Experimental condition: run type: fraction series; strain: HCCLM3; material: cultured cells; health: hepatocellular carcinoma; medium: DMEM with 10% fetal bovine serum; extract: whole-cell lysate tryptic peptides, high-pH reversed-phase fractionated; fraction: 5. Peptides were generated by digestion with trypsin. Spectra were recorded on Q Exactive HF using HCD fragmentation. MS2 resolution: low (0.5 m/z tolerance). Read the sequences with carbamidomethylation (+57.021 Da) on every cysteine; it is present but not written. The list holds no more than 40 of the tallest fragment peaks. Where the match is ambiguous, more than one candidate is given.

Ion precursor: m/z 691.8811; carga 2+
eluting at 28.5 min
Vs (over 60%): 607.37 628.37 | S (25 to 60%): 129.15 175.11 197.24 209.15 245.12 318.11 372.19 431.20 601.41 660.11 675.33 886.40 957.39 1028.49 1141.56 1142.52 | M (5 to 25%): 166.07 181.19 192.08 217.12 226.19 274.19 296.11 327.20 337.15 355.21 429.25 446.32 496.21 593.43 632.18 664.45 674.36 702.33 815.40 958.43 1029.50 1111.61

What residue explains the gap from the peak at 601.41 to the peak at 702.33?
The residue mass of threonine (T) is 101.05, which matches the gap of 100.92.

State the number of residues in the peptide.
The peptide is 12 residues long.

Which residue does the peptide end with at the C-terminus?
R, arginine.

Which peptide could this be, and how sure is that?
KILAAALTECHR
Reliability: very high
Other candidates: n/a

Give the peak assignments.
175.11 y1; 1141.56 y10; 1028.49 y9; 886.40 y7; 1142.52 y10 isotope; 957.39 y8; 601.41 y4; 1029.50 y9 isotope; 958.43 y8 isotope; 702.33 y5; 664.45 b7-17; 815.40 y6; 337.15 b3-18; 355.21 b3; 327.20 a3

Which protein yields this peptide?
Ran GTPase-activating protein 1 (RANGAP1, P46060), residues 160 to 171.

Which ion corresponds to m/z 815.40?
The ion y6 accounts for m/z 815.40: the last 6 residues (LTECHR), charge 1+.

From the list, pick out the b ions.
b3.

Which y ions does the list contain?
y1, y4, y5, y6, y7, y8, y9 and y10.